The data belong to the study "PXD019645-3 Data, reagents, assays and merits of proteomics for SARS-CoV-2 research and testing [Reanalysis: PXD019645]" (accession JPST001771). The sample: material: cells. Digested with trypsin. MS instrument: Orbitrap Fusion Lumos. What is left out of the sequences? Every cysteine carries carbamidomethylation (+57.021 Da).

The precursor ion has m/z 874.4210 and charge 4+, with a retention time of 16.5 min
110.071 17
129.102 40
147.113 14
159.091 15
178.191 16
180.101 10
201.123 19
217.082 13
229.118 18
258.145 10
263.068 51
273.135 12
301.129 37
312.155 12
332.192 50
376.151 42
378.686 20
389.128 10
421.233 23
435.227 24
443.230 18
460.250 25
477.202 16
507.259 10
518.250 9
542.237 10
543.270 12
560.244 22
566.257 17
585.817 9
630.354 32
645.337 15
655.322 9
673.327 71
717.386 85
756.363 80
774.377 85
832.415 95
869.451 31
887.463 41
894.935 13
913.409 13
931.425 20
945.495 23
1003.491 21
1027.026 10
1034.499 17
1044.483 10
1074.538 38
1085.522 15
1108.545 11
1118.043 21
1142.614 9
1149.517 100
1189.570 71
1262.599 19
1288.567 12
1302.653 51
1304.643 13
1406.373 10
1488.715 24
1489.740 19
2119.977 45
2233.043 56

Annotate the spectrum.
y1 +K	147.113
y3 +GQ	332.192
y4 +Q	460.250
y6 +GL	630.354
y7 +S	717.386
y8 +D	832.415
y9 +L	945.495
y10 +E	1074.538
y11 +D	1189.570
y12 +L	1302.653
y13 +W	1488.715
y16^2 +GDK	894.935
y19 +DTD	2119.977
y20 +L	2233.043
b2 +HY	301.129
b5 +TTG	560.244
b6 +L	673.327
b7 +T	774.377
b8 +L	887.463
b9 +M[Oxidation]	1034.499
b10 +D	1149.517
b11 +I	1262.599
y1-18	129.102
y2-17	258.145
y4-17	443.230
b5-18	542.237
b6-18	655.322
b7-18	756.363
b7-18^2	378.686
b8-18	869.451
b8-18^2	435.227
b10-64	1085.522
b10-18^2	566.257
a2	273.135
a6	645.337
int. DI-28	201.123
int. DT	217.082
int. DI	229.118
int. M[Oxidation]D	263.068
int. LM[Oxidation]D	376.151
int. DTDG	389.128
int. TLM[Oxidation]D	477.202
immonium H	110.071
immonium W	159.091

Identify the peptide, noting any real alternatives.
HYTTGLTLM[Oxidation]DILDTDGDKWLDELDSGLQGQK
Confidence in the match: almost certain

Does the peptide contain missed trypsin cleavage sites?
1 altogether: after K18.

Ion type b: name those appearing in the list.
b2, b5, b6, b7, b8, b9, b10 and b11.